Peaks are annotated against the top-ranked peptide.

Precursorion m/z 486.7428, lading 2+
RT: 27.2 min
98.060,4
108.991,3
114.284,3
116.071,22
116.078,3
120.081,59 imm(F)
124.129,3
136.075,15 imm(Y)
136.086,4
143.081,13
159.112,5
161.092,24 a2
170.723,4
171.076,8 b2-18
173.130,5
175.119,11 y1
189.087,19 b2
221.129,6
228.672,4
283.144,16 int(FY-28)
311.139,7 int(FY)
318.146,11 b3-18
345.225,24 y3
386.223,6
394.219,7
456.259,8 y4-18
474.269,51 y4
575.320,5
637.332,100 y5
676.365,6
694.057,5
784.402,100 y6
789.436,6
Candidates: {"STFYEGLR": "99%"}
Formula: C44H65N11O14 | Error: -0.2 ppm | Intensity explained: 80% | Bonds covered: 5 of 7 | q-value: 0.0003 | Source protein: DNA polymerase I (polA, A0A0D8FRM4) | Protein positions: 599-606 | Taxon: Ferrimicrobium acidiphilum | Order not shown by the fragments: S1-T2, G6-L7

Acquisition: The sample derives from Ferrimicrobium acidiphilum DSM 19497. The sample: strain: DSM 19497; material: cells. Peptides were generated by digestion with trypsin. Mass spectrometer Orbitrap Fusion, fragmentation HCD.